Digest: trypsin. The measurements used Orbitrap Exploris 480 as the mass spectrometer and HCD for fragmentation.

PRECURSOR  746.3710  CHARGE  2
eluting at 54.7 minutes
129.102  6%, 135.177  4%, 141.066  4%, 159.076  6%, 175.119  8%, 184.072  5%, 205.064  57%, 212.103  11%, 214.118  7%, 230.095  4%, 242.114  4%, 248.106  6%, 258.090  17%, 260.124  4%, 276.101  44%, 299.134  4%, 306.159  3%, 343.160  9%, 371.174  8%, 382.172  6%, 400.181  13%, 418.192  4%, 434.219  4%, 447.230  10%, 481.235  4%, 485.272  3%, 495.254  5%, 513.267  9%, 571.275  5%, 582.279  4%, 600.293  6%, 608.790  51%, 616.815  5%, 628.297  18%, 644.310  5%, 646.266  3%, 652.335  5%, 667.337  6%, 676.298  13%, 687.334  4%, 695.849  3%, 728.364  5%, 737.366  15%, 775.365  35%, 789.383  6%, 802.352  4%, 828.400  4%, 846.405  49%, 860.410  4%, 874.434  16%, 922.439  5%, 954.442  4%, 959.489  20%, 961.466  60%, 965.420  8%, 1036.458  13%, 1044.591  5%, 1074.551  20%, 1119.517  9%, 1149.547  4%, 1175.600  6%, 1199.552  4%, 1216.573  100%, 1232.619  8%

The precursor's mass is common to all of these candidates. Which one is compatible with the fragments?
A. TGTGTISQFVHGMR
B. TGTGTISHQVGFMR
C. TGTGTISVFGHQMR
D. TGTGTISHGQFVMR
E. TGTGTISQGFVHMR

C (TGTGTISVFGHQMR).

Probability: 99%
Annotated peaks: 961.47 -> y8, 775.37 -> y6, 1074.55 -> y9, 628.30 -> y5, 874.43 -> y7, 737.37 -> prec-18(2+), 400.18 -> b5-18, 513.27 -> b6-18, 1232.62 -> y11, 175.12 -> y1, 1175.60 -> y10, 667.34 -> y12(2+), 600.29 -> b7-18, 159.08 -> b2, 571.28 -> y4, 616.82 -> y11(2+), 434.22 -> y3, 141.07 -> b2-18, 299.13 -> b4-18, 418.19 -> b5, 260.12 -> b3, 242.11 -> b3-18, 687.33 -> y13-17(2+), 481.24 -> y8(2+), 695.85 -> y13(2+), 306.16 -> y2
Likely interfering peptide: M(+15.99)GAPC(+57.02)IGINDSGGAR (2+, m/z 746.34): 205.06 -> b2, 276.10 -> b3, 447.23 -> y5, 646.27 -> b6, 676.30 -> y7, 789.38 -> y8, 846.41 -> y9, 959.49 -> y10, 1119.52 -> y11, 1216.57 -> y12